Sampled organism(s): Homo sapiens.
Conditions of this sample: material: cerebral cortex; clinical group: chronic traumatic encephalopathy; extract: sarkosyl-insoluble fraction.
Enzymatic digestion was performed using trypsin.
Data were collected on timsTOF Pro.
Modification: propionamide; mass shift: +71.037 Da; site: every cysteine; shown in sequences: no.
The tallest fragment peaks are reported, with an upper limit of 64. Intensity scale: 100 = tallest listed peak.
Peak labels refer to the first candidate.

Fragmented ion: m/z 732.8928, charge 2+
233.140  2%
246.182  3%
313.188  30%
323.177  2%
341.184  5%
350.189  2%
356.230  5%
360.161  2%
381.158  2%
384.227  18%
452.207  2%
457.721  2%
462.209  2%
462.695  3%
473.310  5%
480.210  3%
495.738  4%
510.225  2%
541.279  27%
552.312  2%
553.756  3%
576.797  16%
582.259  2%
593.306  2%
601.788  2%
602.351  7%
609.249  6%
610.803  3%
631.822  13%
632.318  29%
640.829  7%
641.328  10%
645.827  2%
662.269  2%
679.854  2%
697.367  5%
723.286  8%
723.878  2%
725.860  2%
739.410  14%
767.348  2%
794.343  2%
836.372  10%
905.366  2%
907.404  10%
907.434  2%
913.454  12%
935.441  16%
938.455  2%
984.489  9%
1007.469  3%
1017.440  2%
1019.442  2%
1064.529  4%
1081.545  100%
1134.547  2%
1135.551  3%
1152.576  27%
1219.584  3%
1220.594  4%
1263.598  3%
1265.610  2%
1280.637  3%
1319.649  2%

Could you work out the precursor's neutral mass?
In daltons, 1463.771, from (m/z − 1.00728) × 2.

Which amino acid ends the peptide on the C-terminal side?
K, lysine.

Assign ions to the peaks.
mz,ion
246.182,y2
313.188,b3
356.230,a4
384.227,b4
473.310,y4
541.279,y9 2+
552.312,b6
553.756,b10 2+
576.797,y10 2+
601.788,b11-NH3 2+
602.351,y5
609.249,internal PACHE
631.822,y11-H2O 2+
632.318,y11-NH3 2+
640.829,y11 2+
641.328,y11 2+ M+1
697.367,y12 2+
723.286,internal PACHEN
723.878,precursor-H2O 2+
739.410,y6
913.454,y7
984.489,y8
1064.529,y9-NH3
1081.545,y9
1135.551,y10-NH3
1152.576,y10
1219.584,b11
1220.594,b11 M+1
1263.598,y11-NH3
1280.637,y11

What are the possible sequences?
ALQAPACHENLVK - confident

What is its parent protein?
AP-2 complex subunit alpha-2 (AP2A2, O94973), residues 485 to 497.

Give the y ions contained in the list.
y2, y4, y5, y6, y7, y8, y9, y10, y11 and y12.

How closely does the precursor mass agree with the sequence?
Calculated m/z 732.8850 implies an error of +10.6 ppm.